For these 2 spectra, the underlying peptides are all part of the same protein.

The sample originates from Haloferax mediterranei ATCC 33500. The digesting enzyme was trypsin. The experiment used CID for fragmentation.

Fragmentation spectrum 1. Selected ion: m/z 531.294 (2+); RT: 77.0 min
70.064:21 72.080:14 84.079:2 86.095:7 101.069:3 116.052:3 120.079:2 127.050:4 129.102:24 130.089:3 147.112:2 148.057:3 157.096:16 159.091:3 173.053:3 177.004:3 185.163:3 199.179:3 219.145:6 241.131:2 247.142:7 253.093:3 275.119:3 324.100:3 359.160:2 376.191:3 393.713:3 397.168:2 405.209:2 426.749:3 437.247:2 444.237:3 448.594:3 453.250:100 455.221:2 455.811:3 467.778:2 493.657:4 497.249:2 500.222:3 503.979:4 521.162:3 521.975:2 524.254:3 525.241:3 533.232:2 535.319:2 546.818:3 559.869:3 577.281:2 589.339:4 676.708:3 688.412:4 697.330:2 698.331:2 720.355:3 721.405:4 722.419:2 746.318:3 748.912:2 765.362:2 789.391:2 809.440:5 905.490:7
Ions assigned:
  147.112 y1
  535.319 y4
  721.405 y5
  905.490 y7
  453.250 y7++
  157.096 b2
  444.237 y7-H2O++
  129.102 a2
  70.064 P immonium
  72.080 V immonium
  86.095 L/I immonium
  120.079 F immonium
  159.091 W immonium
Top hit: GVPSWFQIK (good, 90%)

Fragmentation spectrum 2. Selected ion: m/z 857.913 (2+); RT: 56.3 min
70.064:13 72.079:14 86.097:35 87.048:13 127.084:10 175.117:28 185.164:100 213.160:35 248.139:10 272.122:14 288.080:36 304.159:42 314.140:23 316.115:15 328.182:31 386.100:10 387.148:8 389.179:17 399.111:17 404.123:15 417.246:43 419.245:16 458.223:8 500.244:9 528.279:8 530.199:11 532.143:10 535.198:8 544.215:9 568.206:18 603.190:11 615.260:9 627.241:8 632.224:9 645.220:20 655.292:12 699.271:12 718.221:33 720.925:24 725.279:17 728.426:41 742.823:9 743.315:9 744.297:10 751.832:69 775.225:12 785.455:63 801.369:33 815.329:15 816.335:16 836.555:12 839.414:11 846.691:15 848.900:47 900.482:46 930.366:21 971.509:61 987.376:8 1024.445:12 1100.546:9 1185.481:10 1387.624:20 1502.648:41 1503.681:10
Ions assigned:
  175.117 y1
  304.159 y2
  417.246 y3
  728.426 y6
  785.455 y7
  900.482 y8
  971.509 y9
  1100.546 y10
  1387.624 y13
  1502.648 y14
  751.832 y14++
  801.369 y15++
  213.160 b2
  328.182 b3
  500.244 b5
  615.260 b6
  744.297 b7
  815.329 b8
  930.366 b9
  987.376 b10
  1185.481 b12
  742.823 y14-H2O++
  743.315 y14-NH3++
  185.164 a2
  848.900 precursor-H2O++
  272.122 int. VDG
  288.080 int. DGD
  316.115 int. DEA
  387.148 int. VDGD
  70.064 P immonium
  72.079 V immonium
  86.097 L/I immonium
  816.335 b8 iso1
Top hit: LVDGDDEADGPTLLER (firm, 99%)

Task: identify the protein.
Phosphodiesterase (HFX_1589, I3R4Y5).

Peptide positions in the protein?
GVPSWFQIK (277-285), LVDGDDEADGPTLLER (289-304).

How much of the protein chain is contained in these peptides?
The peptides include 25 of the 540 residues of the protein (5%).